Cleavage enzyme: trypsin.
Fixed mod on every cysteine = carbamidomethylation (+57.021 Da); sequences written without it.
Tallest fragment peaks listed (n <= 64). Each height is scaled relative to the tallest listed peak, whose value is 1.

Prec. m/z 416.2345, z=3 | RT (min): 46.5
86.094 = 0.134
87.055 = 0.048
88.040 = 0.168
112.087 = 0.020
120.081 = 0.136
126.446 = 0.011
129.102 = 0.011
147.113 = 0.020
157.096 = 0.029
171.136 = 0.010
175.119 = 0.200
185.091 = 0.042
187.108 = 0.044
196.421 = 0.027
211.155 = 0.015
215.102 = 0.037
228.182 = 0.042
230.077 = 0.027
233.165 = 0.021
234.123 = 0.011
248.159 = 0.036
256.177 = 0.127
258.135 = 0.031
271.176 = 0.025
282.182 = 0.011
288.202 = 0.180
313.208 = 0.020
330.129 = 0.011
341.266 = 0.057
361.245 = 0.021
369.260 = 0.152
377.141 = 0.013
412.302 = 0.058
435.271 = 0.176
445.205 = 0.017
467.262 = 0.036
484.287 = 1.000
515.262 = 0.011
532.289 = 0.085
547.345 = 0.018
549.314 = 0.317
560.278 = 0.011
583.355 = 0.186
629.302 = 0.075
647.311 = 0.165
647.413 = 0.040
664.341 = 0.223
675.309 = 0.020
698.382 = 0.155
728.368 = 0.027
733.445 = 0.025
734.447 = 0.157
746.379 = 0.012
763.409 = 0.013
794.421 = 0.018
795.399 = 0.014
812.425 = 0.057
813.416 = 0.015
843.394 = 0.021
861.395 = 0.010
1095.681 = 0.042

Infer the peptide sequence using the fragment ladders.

Precursor m/z 416.2345 at 3+ works out to 1245.682 Da neutral mass.

y series, read from the C-terminus, beginning at water plus a proton (19.018):
y1 175.119: +156.101 = R
y2 288.202: +113.083 = L/I
y3 435.271: +147.069 = F
y4 549.314: +114.043 = N
y5 664.341: +115.027 = D
y6 763.409: +99.068 = V
Spacing between the final y ion and MH+: 483.28 = a stretch that the mass alone does not identify

b ions, from the N-terminus, starting at a proton (1.007):
b2 256.177: +255.170 = possibly R + V
b3 369.260: +113.083 = L/I
b4 484.287: +115.027 = D
b5 583.355: +99.068 = V
b6 698.382: +115.027 = D
b7 812.425: +114.043 = N
(MH+ - H2O) less the final b ion: 416.25 = a stretch that the mass alone does not identify

Combined: <255.170>LDVDNFLR. These steps give only the mass of each gap. Any L could be I.

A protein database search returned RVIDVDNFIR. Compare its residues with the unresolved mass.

Gap 255.170 -> RV (255.170)
Whole peptide: calculated 1245.683 Da, measured 1245.682.

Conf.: 99%
Annotation:
175.119	y1 +R
288.202	y2 +I
435.271	y3 +F
549.314	y4 +N
664.341	y5 +D
763.409	y6 +V
256.177	b2 +RV
369.260	b3 +I
484.287	b4 +D
583.355	b5 +V
698.382	b6 +D
812.425	b7 +N
271.176	y2-NH3
532.289	y4-NH3
647.311	y5-NH3
746.379	y6-NH3
120.081	b2-NH3²⁺
467.262	b4-NH3
794.421	b7-H2O
795.399	b7-NH3
228.182	a2
341.266	a3
187.108	int. DV-CO
215.102	int. DV
230.077	int. DN
330.129	int. DVD
86.094	imm(L/I)
87.055	imm(N)
88.040	imm(D)
112.087	imm(R-NH3)